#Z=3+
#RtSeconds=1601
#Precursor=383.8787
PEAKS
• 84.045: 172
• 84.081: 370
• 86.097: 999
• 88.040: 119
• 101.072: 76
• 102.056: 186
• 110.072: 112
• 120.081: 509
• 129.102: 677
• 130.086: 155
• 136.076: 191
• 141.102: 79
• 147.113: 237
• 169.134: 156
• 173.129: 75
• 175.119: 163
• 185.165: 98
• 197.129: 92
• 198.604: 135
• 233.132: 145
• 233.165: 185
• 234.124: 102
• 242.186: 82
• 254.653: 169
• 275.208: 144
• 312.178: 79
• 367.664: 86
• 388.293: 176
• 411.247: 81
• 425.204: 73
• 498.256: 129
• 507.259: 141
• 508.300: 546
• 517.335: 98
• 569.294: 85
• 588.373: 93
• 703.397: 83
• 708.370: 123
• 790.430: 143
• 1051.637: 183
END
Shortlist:
  M[+15.9949]LVSDAELKK (99%)
Modifications: oxidation on M1
Chemical formula: C49H88N12O17S
Intensity explained: 54%
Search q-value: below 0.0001
Observed mass: 1148.614 Da
Identified fragments: 84.045 -> immonium E-H2O, 84.081 -> immonium K-NH3, 86.097 -> immonium L/I, 88.040 -> immonium D, 102.056 -> immonium E, 129.102 -> y1-H2O, 130.086 -> y1-NH3, 147.113 -> y1, 197.129 -> b2-CH4SO, 233.132 -> a2, 275.208 -> y2, 388.293 -> y3, 498.256 -> b5-CH4SO, 517.335 -> y4, 569.294 -> b6-CH4SO, 588.373 -> y5, 703.397 -> y6, 790.430 -> y7

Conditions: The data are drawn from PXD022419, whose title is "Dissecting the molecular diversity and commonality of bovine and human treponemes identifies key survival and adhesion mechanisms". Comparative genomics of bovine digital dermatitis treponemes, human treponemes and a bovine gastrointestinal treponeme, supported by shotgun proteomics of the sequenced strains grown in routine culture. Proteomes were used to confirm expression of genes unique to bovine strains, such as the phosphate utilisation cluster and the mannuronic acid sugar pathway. enzyme=trypsin. For these measurements the instrument was Q Exactive.